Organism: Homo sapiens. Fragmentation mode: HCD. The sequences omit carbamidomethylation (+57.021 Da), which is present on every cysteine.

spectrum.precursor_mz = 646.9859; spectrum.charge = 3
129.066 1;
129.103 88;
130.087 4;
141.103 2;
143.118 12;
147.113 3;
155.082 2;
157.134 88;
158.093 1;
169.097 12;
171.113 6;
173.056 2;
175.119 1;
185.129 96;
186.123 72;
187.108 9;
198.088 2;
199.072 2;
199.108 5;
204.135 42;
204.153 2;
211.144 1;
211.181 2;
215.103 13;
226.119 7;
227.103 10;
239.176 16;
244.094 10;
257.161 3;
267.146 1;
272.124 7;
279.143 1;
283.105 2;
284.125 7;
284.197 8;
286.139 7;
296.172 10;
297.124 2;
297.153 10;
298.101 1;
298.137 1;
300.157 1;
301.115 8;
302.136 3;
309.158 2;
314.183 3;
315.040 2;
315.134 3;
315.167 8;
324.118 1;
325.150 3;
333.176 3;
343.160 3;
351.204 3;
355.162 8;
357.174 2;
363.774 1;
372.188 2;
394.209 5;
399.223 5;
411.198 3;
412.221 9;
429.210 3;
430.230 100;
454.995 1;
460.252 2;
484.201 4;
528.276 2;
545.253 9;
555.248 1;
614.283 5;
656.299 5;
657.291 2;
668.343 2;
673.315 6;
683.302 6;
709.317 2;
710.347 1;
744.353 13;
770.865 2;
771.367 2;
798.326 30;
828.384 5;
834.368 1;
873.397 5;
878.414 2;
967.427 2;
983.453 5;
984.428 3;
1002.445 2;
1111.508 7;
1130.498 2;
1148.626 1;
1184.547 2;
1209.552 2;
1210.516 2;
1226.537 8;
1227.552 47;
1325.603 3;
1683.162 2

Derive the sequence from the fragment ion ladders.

The precursor m/z of 646.9859 at charge 3+ translates to a neutral mass of 1937.936 Da.

In the y series, reading runs from the C-terminus and begins at water plus a proton (19.018):
y1 147.113: +128.095 = K
y2 204.135: +57.022 = G
y3 333.176: +129.041 = E
y4 430.230: +97.054 = P
y5 545.253: +115.023 = D
y6 673.315: +128.062 = Q
y7 744.353: +71.038 = A
y8 873.397: +129.044 = E
y9 1002.445: +129.048 = E
y 1130.498: +128.053 = a mass that would fit Q, or A + G
y 1227.552: +97.054 = P
Last y -> MH+ (whole peptide): 711.39 = a stretch of undetermined residues

Reading from the N-terminal end, the b series starts at a proton (1.007):
b2 185.129: +184.122 = a mass that would fit A + L/I
b3 284.197: +99.068 = V
b4 399.223: +115.026 = D

Joining the ladders at b 399.223 and y 1227.552: 313.18 = a stretch of undetermined residues

From these steps alone: (184.122 Da)VD(313.18 Da)P(128.053 Da)EEAQDPEGK.

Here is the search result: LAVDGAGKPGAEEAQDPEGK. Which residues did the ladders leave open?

The gap of 184.122 is LA, calculated 184.121.
The gap of 313.18 is GAGK, calculated 313.175.
The gap of 128.053 is GA, calculated 128.059.
Whole peptide: calculated 1937.933 Da, measured 1937.936.

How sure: high, 99%
Assigned peaks:
- y1+, 147.11
- y2+, 204.14
- y3+, 333.18
- y4+, 430.23
- y5+, 545.25
- y6+, 673.32
- y7+, 744.35
- y8+, 873.40
- y9+, 1002.45
- y11+, 1130.50
- y12+, 1227.55
- y12++, 614.28
- y16++, 770.87
- y17++, 828.38
- b2+, 185.13
- b3+, 284.20
- b4+, 399.22
- y1-H2O+, 129.10
- y1-NH3+, 130.09
- y2-H2O+, 186.12
- y2-NH3+, 187.11
- y3-H2O+, 315.17
- y4-H2O+, 412.22
- y9-H2O+, 984.43
- y12-H2O+, 1209.55
- y12-NH3+, 1210.52
- b11-H2O++, 460.25
- a2+, 157.13
- int(GA), 129.07
- int(AV-CO), 143.12
- int(PG), 155.08
- int(AV), 171.11
- int(DG), 173.06
- int(PE-CO), 199.11
- int(VD), 215.10
- int(PGA), 226.12
- int(PE), 227.10
- int(QD), 244.09
- int(AGK), 257.16
- int(VDG), 272.12
- int(PEG), 284.13
- int(AVD), 286.14
- int(DGAG), 301.12
- int(GAGK), 314.18
- int(AVDG), 343.16
- int(PGAE), 355.16
- int(PGAEE), 484.20
- y16++ M+1, 771.37